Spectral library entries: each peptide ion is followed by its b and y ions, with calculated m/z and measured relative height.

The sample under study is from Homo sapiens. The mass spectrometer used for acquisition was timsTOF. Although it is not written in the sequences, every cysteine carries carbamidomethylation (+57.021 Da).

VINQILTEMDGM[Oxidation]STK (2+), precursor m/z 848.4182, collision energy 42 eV
327.2027 876 b3
455.2613 617 b4
539.2494 345 y5
568.3453 999 b5
654.2763 469 y6
681.4294 358 b6
785.3168 530 y7
914.3594 740 y8
1015.4071 900 y9
1128.4911 542 y10

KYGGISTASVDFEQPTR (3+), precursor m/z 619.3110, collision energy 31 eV
349.1870 637 b3
373.2194 362 y3
389.7083 435 b8++
433.2243 352 b9++
501.2780 357 y4
519.2925 378 b5
540.2720 357 b11++
575.2804 802 y10++
606.3246 300 b6
630.3206 999 y5
707.3723 373 b7
725.8622 373 y13++
777.3890 523 y6
778.4094 352 b8
865.4414 668 b9
892.4159 559 y7
964.5098 502 b10
991.4843 243 y8
1078.5164 393 y9
1079.5367 435 b11
1149.5535 47 y10

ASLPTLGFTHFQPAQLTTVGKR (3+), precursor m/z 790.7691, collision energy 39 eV
459.3038 570 y4
470.2609 462 b5
513.2744 685 b10++
535.8195 809 y10++
560.3515 429 y5
661.3992 380 y6
734.8828 925 b14++
741.9124 314 y13++
774.4832 413 y7
792.4363 388 y14++
865.9705 528 y15++
888.4825 182 b9
894.4812 751 y16++
902.5418 611 y8
951.0233 380 y17++
956.5018 999 b18++
973.5789 83 y9
1001.5471 669 y18++
1050.0735 759 y19++
1070.6317 355 y10
1106.6155 165 y20++
1150.1315 768 y21++
1198.6903 636 y11
1300.6685 396 b12
1345.7587 388 y12

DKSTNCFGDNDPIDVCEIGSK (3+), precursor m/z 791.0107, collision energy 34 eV
291.1663 277 y3
404.2504 163 y4
533.2930 369 y5
546.2518 271 b5
559.2816 342 y10++
616.7950 271 y11++
627.7382 467 b11++
676.2646 364 b12++
693.3236 396 y6
706.2825 423 b6
732.8066 136 b13++
790.3201 293 b14++
792.3920 413 y7
833.3749 195 y15++
853.3509 174 b7
907.4189 999 y8
919.8696 391 b16++
984.3909 423 b17++
1020.5031 310 y9
1025.3993 342 b9
1040.9330 342 b18++
1064.4515 565 y19++
1117.5558 293 y10
1254.4691 255 b11

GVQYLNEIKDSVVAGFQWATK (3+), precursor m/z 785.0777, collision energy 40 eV
248.1605 114 y2
285.1557 149 b3
319.1976 162 y3
390.7056 365 y6++
448.2191 166 b4
454.7349 168 y8++
504.2691 48 y9++
505.2769 181 y4
523.2875 130 b9++
561.3031 173 b5
624.3170 293 b11++
633.3355 267 y5
675.3461 93 b6
718.8802 173 y13++
775.4223 375 y14++
780.4039 229 y6
787.4147 104 b15++
804.3887 177 b7
837.4254 999 y7
839.9436 175 y15++
896.9650 119 y16++
908.4625 399 y8
917.4727 144 b8
953.5071 153 y17++
1007.5309 442 y9
1035.0387 164 y18++
1099.0680 75 y19++
1106.5994 157 y10
1160.5946 76 b10
1193.6313 47 y11
1247.6266 166 b11
1308.6583 19 y12
1346.6951 157 b12
1436.7533 99 y13

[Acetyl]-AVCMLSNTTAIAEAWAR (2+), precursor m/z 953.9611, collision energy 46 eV
432.2354 641 y3
503.2725 999 y4
632.3151 444 y5
703.3522 142 y6
816.4363 395 y7
887.4734 191 y8
988.5211 426 y9
1089.5687 358 y10
1203.6117 284 y11

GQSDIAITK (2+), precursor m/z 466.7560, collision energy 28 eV
248.1605 615 y2
273.1194 537 b3
361.2445 453 y3
432.2816 295 y4
501.2303 241 b5
545.3657 379 y5
660.3926 655 y6
747.4247 999 y7

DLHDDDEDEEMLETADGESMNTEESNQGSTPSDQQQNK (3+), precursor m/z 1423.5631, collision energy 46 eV
645.3315 715 y5
824.3639 579 y15++
840.3006 102 b7
939.4090 783 y17++
1061.9507 749 y19++
1105.4668 647 y20++
1291.5308 999 y24++
1457.5374 102 b12
1463.1179 579 y27++
1518.6779 102 y14

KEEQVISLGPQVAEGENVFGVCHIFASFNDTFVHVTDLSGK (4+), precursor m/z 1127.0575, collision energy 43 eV
387.1874 820 b3
602.3220 847 y11++
614.3144 919 b5
620.3250 446 y6
654.8615 722 b12++
719.3934 464 y7
727.3985 161 b6
754.9014 633 b14++
783.4121 812 b15++
814.4305 196 b7
856.4523 330 y8
869.4258 945 y16++
904.9549 999 b17++
927.5146 553 b8
942.9600 562 y17++
954.4891 606 b18++
1028.0233 642 b19++
1299.6260 687 y23++

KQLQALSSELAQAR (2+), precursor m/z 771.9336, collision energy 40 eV
257.1608 333 b2
370.2449 999 b3
445.2518 563 y4
498.3035 589 b4
569.3406 470 b5
682.4246 461 b6
687.3784 265 y6
769.4567 401 b7
774.4105 572 y7
861.4424 171 y8
974.5266 487 y9
1045.5636 427 y10
1098.6154 658 b10
1173.6222 580 y11
1286.7063 589 y12
1414.7649 324 y13

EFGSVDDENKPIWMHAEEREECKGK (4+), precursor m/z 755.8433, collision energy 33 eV
334.1397 535 b3
421.1718 619 b4
618.2879 523 y10++
752.3376 999 y12++
845.3773 678 y13++
950.4456 999 y15++
1251.0629 392 y20++